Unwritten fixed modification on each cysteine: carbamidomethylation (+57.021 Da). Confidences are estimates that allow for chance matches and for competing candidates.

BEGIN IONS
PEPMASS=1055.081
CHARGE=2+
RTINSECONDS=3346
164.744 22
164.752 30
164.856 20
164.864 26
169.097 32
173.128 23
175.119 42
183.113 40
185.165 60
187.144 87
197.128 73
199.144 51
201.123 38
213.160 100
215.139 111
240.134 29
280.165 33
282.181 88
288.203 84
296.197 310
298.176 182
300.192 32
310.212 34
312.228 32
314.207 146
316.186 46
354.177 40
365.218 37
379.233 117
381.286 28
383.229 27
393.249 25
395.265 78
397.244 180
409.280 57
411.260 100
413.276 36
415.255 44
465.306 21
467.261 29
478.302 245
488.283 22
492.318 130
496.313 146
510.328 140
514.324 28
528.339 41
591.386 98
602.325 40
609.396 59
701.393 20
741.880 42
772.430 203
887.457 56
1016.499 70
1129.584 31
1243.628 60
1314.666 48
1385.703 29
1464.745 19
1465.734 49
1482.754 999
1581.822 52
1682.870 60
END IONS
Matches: {"VLTITVPAANIEDAVNAELR": "near certain"}
PTMs: none; Chemical formula: C92H157N25O31; Share of listed intensity explained: 71%; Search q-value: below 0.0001; Source protein: Trigger factor (tig, B6EHK2); Location: 14-33; Species: Aliivibrio salmonicida; Stretches of unproven order: V1-L2, A17-E18
Labelled peaks:
| m/z | ion |
|---|---|
| 175.119 | y1 |
| 288.203 | y2 |
| 488.283 | y4 |
| 602.325 | y5 |
| 701.393 | y6 |
| 772.430 | y7 |
| 887.457 | y8 |
| 1016.499 | y9 |
| 1129.584 | y10 |
| 1243.628 | y11 |
| 1314.666 | y12 |
| 1385.703 | y13 |
| 1482.754 | y14 |
| 741.880 | y14^2 |
| 1581.822 | y15 |
| 1682.870 | y16 |
| 213.160 | b2 |
| 314.207 | b3 |
| 528.339 | b5 |
| 1464.745 | y14-H2O |
| 1465.734 | y14-NH3 |
| 296.197 | b3-H2O |
| 409.280 | b4-H2O |
| 510.328 | b5-H2O |
| 609.396 | b6-H2O |
| 185.165 | a2 |
| 169.097 | int. PA |
| 173.128 | int. TV-CO |
| 183.113 | int. TV-H2O |
| 187.144 | int. LT-CO |
| 197.128 | int. VP |
| 201.123 | int. TV |
| 215.139 | int. LT |
| 240.134 | int. PAA |
| 280.165 | int. TVP-H2O |
| 298.176 | int. TVP |
| 316.186 | int. TIT |
| 354.177 | int. PAAN |
| 411.260 | int. ITVP |
| 415.255 | int. TITV |
| 467.261 | int. PAANI |

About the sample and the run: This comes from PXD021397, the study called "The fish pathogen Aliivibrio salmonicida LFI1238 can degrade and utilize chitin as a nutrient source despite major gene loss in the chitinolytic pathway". Sample organism: Aliivibrio salmonicida LFI1238. Protein digestion was performed with trypsin. The measurements used Q Exactive as the mass spectrometer and HCD for fragmentation.